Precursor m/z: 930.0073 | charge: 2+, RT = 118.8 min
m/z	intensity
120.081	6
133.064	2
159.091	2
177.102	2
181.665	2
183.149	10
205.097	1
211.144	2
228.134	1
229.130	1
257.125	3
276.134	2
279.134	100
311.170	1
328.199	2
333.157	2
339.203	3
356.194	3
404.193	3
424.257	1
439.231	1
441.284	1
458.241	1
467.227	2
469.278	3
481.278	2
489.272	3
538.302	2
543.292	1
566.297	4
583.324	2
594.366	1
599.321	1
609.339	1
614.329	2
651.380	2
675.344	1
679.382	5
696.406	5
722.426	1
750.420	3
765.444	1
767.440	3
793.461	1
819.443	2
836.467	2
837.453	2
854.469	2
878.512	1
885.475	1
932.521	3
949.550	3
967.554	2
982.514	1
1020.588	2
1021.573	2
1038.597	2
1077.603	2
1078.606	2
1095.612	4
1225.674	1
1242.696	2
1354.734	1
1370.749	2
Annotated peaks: 120.081 [F immonium] | 177.102 [internal GF-CO] | 183.149 [internal PI-CO] | 205.097 [internal GF] | 211.144 [internal PI] | 228.134 [internal LN] | 229.130 [a4] | 257.125 [b4] | 276.134 [internal FQ] | 279.134 [y2] | 328.199 [a5] | 333.157 [internal GFQ] | 339.203 [internal QPI] | 356.194 [b5] | 404.193 [internal AGFQ] | 441.284 [a6] | 469.278 [b6] | 489.272 [y4] | 566.297 [b7-NH3] | 583.324 [b7] | 679.382 [b8-NH3] | 696.406 [b8] | 750.420 [b9-NH3] | 767.440 [b9] | 836.467 [b10-H2O] | 837.453 [b10-NH3] | 854.469 [b10] | 949.550 [b11-H2O] | 967.554 [b11] | 1020.588 [b12-H2O] | 1021.573 [b12-NH3] | 1038.597 [b12] | 1077.603 [b13-H2O] | 1078.606 [b13-H2O isotope] | 1095.612 [b13] | 1225.674 [b14-NH3] | 1242.696 [b14] | 1370.749 [b15]
First choice: GAGAVLNIASIAGFQPIPY - 99%
Mods: none | Formula: C87H135N21O24 | Mass error: +0.6 ppm | Intensity explained: 83% | Backbone bonds with an ion: 13 of 18 | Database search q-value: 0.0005 | Cleavage: one end was not made by the enzyme | Order taken from the database: G1-A4, P16-I17, P18-Y19

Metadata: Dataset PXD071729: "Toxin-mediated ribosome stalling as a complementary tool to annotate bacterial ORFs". Sampled organism(s): Mycobacterium tuberculosis H37Rv. The proteins underwent trypsin digestion. The experiment used Orbitrap Eclipse as its mass spectrometer.